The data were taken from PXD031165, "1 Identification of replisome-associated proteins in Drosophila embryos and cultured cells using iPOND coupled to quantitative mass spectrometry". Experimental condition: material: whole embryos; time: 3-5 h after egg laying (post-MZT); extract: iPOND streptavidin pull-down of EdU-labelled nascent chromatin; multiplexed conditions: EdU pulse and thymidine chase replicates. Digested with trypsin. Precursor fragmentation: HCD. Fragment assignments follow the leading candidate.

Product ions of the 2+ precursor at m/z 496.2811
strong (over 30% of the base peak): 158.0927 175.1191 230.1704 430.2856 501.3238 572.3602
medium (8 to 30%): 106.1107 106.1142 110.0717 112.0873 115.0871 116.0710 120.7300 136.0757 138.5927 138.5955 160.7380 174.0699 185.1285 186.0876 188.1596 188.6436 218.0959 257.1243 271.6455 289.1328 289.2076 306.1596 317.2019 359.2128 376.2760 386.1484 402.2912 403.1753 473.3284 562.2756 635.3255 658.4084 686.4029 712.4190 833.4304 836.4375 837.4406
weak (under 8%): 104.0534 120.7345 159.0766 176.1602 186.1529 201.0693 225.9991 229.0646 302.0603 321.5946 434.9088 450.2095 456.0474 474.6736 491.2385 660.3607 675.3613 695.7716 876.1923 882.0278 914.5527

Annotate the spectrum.
mz,ion
230.1704,intact tag
175.1191,y1
501.3238,b3
572.3602,b4
430.2856,b2
158.0927,y1-NH3
317.2019,b1
686.4029,b5
289.1328,y2-NH3
112.0873,immonium R-NH3
402.2912,a2
289.2076,a1
403.1753,y3-NH3
257.1243,AAN internal
473.3284,a3
658.4084,a5
186.0876,AN internal
306.1596,y2
185.1285,LA internal
562.2756,y5
491.2385,y4
675.3613,y6
104.0534,immonium M

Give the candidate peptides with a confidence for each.
(+229.16)-SLAANMR 99%

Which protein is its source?
ATP-dependent RNA helicase DHX8 (pea, A1Z9L3), residues 541 to 547.

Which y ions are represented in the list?
y1, y2, y4, y5 and y6.

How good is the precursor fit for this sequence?
The error is -0.7 ppm relative to the theoretical m/z of 496.2814.

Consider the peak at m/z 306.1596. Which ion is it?
m/z 306.1596 represents y2, namely the last 2 residues (MR), charge 1+.